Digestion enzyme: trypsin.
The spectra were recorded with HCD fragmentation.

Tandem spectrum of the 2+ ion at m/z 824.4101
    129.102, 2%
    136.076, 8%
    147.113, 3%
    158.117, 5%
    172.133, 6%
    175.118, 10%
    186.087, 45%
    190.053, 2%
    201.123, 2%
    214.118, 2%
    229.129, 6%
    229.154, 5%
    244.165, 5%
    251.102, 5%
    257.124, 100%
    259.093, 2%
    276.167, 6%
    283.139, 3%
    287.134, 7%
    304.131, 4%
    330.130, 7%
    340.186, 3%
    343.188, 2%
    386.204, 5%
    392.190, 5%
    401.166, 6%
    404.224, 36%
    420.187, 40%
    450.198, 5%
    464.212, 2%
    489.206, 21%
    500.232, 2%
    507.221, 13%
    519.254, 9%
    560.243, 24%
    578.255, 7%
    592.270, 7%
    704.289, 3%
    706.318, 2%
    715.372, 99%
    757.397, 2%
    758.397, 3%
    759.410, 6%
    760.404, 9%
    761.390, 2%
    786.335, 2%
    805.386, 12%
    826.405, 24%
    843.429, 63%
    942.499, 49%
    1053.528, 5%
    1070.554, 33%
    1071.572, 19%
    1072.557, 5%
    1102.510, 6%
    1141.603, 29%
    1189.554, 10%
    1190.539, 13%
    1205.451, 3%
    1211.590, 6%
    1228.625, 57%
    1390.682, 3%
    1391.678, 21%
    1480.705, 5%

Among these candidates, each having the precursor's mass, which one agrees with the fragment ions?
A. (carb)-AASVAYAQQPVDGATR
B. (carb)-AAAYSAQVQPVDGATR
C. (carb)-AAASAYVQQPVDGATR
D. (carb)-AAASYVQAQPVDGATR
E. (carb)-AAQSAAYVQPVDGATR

Which one? B, (carb)-AAAYSAQVQPVDGATR. In terms of matched b and y ions, the counts are 8 for A, 18 for B, 12 for C, 12 for D and 10 for E.

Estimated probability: 0.99
Annotation: {"Imm-Y": 136.08, "y1+": 175.12, "b2+": 186.09, "a3+": 229.13, "internal YS": 251.10, "b3+": 257.12, "y2+": 276.17, "internal SAQ": 287.13, "internal SAQV": 386.20, "a4+": 392.19, "y4+": 404.22, "b4+": 420.19, "internal YSAQ": 450.20, "b5-H2O+": 489.21, "b5+": 507.22, "y5+": 519.25, "b6-H2O+": 560.24, "b6+": 578.26, "b7+": 706.32, "y7+": 715.37, "b8+": 805.39, "y8-NH3+": 826.41, "y8+": 843.43, "y9+": 942.50, "y10-NH3+": 1053.53, "y10+": 1070.55, "y11+": 1141.60, "y12-NH3+": 1211.59, "y12+": 1228.63, "y13+": 1391.68}